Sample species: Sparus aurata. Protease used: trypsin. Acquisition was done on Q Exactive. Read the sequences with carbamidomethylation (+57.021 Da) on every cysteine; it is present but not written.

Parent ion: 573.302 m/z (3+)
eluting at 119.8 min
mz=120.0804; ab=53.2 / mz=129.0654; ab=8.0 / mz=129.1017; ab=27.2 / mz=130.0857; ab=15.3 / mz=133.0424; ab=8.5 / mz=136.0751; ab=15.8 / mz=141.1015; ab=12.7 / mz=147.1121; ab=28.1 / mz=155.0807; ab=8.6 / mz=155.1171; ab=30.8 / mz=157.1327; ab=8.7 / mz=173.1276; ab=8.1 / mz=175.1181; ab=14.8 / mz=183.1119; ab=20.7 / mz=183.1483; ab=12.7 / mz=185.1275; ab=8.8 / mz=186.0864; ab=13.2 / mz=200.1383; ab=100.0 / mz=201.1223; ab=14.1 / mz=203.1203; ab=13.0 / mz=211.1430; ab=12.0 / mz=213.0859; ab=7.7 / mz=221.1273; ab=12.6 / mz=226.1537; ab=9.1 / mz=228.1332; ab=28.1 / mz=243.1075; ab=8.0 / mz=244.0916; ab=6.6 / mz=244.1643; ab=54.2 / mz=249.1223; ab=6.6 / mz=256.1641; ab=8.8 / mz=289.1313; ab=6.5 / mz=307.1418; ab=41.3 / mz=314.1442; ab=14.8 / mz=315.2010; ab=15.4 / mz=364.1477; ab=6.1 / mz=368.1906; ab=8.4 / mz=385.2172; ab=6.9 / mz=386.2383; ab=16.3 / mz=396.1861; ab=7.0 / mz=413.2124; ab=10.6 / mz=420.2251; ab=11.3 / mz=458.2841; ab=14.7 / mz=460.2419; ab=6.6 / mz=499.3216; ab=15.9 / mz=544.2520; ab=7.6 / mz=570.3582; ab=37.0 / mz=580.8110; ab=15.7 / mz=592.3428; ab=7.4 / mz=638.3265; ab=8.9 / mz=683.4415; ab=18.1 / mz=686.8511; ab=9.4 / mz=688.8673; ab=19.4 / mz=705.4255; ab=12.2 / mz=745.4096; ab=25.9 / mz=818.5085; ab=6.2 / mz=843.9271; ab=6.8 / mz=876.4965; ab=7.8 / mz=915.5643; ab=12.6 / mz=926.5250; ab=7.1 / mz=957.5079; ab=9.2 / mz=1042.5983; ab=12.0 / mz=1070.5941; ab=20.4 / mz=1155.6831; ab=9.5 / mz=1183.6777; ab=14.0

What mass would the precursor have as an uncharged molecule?
(m/z − 1.00728) × 3 = 1716.884 Da.

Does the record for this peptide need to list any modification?
No, nothing to report.

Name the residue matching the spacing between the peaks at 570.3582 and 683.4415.
Observed difference: 113.0833. Matching residue: leucine or isoleucine (L/I). Residue mass: 113.0841.

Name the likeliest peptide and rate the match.
* AGGQVMTFDQLALAAPK	99%

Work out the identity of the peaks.
147.1121 [y1], 244.1643 [y2], 315.2010 [y3], 386.2383 [y4], 499.3216 [y5], 570.3582 [y6], 683.4415 [y7], 926.5250 [y9], 129.0654 [b2], 186.0864 [b3], 314.1442 [b4], 413.2124 [b5], 544.2520 [b6], 129.1017 [y1-18], 130.0857 [y1-17], 226.1537 [y2-18], 396.1861 [b5-17], 385.2172 [a5], 243.1075 [int. GGQ], 256.1641 [int. ALA], 364.1477 [int. TFD], 120.0804 [Imm-F]

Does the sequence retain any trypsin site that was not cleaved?
Zero missed sites.

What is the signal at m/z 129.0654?
m/z 129.0654 is b2: the first 2 residues (AG), charge 1+.

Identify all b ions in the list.
b2, b3, b4, b5 and b6.